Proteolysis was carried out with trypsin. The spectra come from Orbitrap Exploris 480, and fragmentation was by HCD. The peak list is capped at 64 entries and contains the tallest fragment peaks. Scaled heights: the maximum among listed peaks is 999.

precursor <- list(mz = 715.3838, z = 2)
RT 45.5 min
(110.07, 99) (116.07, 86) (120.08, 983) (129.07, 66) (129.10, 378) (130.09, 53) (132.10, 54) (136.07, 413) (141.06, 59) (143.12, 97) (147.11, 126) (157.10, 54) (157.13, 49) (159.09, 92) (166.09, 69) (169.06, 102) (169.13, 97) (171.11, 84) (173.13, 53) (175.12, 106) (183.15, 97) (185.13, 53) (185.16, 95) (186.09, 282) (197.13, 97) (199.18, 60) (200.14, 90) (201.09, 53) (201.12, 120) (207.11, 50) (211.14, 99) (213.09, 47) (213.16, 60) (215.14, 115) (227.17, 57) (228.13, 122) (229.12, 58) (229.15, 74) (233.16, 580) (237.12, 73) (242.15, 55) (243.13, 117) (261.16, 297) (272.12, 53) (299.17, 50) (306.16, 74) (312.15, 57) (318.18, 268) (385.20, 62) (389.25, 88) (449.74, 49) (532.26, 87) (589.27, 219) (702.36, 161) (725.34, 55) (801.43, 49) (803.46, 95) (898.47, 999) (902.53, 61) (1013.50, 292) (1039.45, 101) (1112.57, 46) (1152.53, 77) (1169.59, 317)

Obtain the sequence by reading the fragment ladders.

Converting the precursor at m/z 715.3838 (2+) to neutral mass gives 1428.753 Da.

The y ions, taken from the C-terminus, build up from water plus a proton (19.018):
y1 175.12: +156.10 = R
y2 306.16: +131.04 = M
y? 589.27: +283.11 = a gap (residues unknown)
y? 702.36: +113.09 = L/I
y? 801.43: +99.07 = V
y? 898.47: +97.04 = P
y? 1013.50: +115.03 = D
y? 1112.57: +99.07 = V
y? 1169.59: +57.02 = G
Whole peptide (MH+) minus the last y ion: 260.17 = tentatively F + L/I, order unknown

b series (read from the N-terminus; start 1.007, a proton):
b2 261.16: +260.15 = tentatively F + L/I, order unknown
b3 318.18: +57.02 = G

Combined: <gap 260.15>GVDPVL<gap 283.11>MR. These steps give only the mass of each gap. Read L as L or I.

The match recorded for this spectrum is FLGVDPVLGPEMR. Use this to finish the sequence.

260.15 = FL (calculated 260.152)
283.11 = GPE (calculated 283.117)
The whole peptide comes to 1428.744 Da, against 1428.753 measured.

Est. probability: 99%
Assigned peaks: 175.12 = y1+, 306.16 = y2+, 589.27 = y5+, 702.36 = y6+, 801.43 = y7+, 898.47 = y8+, 449.74 = y8++, 1013.50 = y9+, 1112.57 = y10+, 1169.59 = y11+, 261.16 = b2+, 318.18 = b3+, 233.16 = a2+, 129.10 = int. GV-CO, 143.12 = int. LG-CO, 157.10 = int. GV, 169.13 = int. PV-CO, 171.11 = int. LG, 185.16 = int. VL-CO, 197.13 = int. PV, 213.09 = int. DP, 213.16 = int. VL, 272.12 = int. GVD, 312.15 = int. VDP, 385.20 = int. LGVD, 120.08 = immonium F